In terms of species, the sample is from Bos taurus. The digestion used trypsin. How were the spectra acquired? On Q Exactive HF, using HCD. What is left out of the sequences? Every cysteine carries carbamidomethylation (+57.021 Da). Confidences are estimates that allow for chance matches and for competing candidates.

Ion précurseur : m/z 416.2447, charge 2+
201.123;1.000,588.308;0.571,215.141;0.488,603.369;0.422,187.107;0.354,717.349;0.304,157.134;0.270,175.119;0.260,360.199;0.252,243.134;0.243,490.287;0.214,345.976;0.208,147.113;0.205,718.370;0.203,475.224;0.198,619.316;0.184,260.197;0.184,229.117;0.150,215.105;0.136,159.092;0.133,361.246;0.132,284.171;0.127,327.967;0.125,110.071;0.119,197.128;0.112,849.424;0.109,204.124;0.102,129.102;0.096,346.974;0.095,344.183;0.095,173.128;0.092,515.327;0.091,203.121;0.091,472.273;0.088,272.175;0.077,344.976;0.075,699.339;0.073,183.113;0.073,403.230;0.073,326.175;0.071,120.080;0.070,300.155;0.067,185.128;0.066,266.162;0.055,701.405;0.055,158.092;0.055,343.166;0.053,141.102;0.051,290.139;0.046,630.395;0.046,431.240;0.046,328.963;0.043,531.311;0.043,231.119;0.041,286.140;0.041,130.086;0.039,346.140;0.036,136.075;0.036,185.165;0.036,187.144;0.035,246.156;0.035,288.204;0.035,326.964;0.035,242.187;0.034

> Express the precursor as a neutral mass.
Multiplying (m/z − 1.00728) by 2 gives a neutral mass of 830.475 Da.

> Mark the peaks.
y1-18 = 129.102; y1-17 = 130.086; y1 = 147.113; a2 = 201.123; b2 = 229.117; y2-18 = 242.187; y2 = 260.197; int. IET = 344.183; y3 = 361.246; y4-18 = 472.273; y4 = 490.287; y5 = 603.369

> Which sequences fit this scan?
{"DLIETLK": "98%"}
Likely interfering peptide: ALDVMVSTFHK (3+), giving b2 = 185.128; y2 = 284.171; b3 = 300.155; y3 = 431.240; y5 = 619.316; y7 = 849.424